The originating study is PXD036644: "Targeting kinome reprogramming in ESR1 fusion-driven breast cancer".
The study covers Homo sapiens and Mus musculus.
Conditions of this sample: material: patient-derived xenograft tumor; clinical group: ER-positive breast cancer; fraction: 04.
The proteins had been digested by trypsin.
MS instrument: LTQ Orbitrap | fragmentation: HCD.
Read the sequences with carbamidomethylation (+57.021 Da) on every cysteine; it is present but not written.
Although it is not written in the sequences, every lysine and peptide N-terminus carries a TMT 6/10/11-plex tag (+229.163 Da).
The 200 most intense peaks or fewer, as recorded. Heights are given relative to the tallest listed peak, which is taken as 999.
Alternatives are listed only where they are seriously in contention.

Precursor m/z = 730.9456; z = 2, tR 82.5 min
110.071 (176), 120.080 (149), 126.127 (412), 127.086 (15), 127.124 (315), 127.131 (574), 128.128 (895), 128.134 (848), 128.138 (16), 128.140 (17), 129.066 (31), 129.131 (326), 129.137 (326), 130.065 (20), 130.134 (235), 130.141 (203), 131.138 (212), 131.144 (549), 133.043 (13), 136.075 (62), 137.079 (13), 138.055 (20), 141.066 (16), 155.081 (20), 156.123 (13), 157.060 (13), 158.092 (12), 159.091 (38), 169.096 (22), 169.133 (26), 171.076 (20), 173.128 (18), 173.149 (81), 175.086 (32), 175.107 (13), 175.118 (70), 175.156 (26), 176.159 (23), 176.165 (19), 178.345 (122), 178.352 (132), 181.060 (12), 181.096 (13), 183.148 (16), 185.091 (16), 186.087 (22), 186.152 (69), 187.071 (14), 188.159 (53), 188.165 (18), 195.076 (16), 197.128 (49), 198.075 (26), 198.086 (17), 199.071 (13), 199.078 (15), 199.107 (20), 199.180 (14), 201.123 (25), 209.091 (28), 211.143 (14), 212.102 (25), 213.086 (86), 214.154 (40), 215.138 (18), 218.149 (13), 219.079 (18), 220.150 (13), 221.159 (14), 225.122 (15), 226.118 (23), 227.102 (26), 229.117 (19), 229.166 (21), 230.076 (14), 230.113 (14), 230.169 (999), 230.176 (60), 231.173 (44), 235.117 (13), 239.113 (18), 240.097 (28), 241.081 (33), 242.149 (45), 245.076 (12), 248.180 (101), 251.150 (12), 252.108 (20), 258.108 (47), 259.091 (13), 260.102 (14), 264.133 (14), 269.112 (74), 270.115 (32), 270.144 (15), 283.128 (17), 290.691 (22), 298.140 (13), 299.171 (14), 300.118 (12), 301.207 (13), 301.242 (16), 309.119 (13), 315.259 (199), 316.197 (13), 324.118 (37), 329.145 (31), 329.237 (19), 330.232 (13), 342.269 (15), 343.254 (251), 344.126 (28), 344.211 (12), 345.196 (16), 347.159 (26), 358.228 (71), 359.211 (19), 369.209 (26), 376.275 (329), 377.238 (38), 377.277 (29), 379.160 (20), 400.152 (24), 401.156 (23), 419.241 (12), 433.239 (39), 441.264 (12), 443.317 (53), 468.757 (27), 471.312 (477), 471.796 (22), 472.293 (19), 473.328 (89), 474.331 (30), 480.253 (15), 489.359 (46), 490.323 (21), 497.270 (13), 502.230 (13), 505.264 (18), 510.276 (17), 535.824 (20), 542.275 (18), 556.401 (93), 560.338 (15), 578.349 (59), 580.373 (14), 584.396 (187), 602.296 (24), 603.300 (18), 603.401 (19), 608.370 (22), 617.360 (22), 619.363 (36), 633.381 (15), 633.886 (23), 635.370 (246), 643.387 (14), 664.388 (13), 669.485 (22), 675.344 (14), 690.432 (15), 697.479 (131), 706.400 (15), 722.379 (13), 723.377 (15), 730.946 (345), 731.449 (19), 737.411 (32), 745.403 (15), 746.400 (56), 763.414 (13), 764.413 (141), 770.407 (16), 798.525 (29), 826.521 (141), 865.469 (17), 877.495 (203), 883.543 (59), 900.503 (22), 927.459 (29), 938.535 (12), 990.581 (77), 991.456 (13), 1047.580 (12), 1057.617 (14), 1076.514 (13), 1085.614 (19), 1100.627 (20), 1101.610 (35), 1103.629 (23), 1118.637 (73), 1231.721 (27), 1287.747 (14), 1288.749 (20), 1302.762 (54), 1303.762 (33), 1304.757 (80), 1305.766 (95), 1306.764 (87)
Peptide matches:
1) IQILEGW[+15.9949]K - 90%
Elemental formula: C63[13C]8H115N13[15N]2O17 | Matched intensity: 69% | Cleavages seen: 7 of 7 | Source protein: NAD(P)H dehydrogenase [quinone] 1 (NQO1, P15559) | Location: 202-209 | Precursor neutral mass: 1459.877 Da
Ions assigned: y1 (376.28), y2 (578.35), y3 (635.37), y4 (764.41), y5 (877.50), y6 (990.58), y7 (1118.64), b1 (343.25), b2 (471.31), b3 (584.40), b4 (697.48), b5 (826.52), b6 (883.54), b7 (1085.61), y2-H2O (560.34), y3-H2O (617.36), y4-H2O (746.40), y7-H2O (1100.63), y7-NH3 (1101.61), a1 (315.26), a2 (443.32), a3 (556.40), a4 (669.49), a5 (798.53), a7 (1057.62), precursor^2+ (730.95), int. EG (187.07), int. QI-CO (214.15), int. QI (242.15), int. GW[+15.9949] (260.10), int. LEGW[+15.9949] (502.23), Imm-W (159.09), tag ion (230.17), tag reporter (126.13), tag reporter (127.12), tag reporter (127.13), tag reporter (128.13), tag reporter (128.13), tag reporter (128.14), tag reporter (128.14), tag reporter (129.13), tag reporter (129.14), tag reporter (130.13), tag reporter (130.14), tag reporter (131.14), tag reporter (131.14), tag ion iso1 (231.17), y1 iso1 (377.28), precursor^2+ iso1 (731.45)